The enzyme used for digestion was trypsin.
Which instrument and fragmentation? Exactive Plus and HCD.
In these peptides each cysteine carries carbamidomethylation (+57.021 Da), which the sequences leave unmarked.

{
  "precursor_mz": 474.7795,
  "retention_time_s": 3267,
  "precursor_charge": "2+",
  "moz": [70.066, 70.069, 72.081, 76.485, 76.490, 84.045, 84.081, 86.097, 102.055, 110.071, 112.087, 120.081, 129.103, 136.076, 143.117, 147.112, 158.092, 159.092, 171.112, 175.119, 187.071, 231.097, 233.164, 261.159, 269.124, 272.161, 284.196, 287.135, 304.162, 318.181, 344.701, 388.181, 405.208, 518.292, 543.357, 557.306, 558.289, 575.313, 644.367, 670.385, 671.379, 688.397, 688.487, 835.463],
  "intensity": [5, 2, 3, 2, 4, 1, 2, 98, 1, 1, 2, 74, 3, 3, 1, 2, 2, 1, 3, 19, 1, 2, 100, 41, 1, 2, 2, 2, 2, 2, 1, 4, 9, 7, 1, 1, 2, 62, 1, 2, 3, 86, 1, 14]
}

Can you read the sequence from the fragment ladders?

A precursor at m/z 474.7795 with charge 2+ means a neutral mass of 947.544 Da.

The y-ion series, read from the C-terminus, with a start of 19.018 (water plus a proton):
y1 175.119: +156.101 = R
y2 304.162: +129.043 = E
y3 405.208: +101.046 = T
y4 518.292: +113.084 = L/I
y5 575.313: +57.021 = G
y6 688.397: +113.084 = L/I
y7 835.463: +147.066 = F
From the final y ion to the full peptide (MH+): 113.09 = L/I

Peptide matched to the spectrum: LFLGLTER, computed mass 947.544 Da. Note that the steps do not separate L from I.

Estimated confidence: 0.99
Explained peaks:
ion	m/z
y1	175.119
y2	304.162
y3	405.208
y4	518.292
y5	575.313
y6	688.397
y6++	344.701
y7	835.463
b2	261.159
y1-NH3	158.092
y2-NH3	287.135
y3-NH3	388.181
y5-H2O	557.306
y5-NH3	558.289
y6-H2O	670.385
a2	233.164
int(LG-CO)	143.117
int(LG)	171.112
int(TE)	231.097
int(GLT)	272.161
int(LGL)	284.196
int(FLG)	318.181
E-H2O immonium	84.045
L/I immonium	86.097
E immonium	102.055
R-NH3 immonium	112.087
F immonium	120.081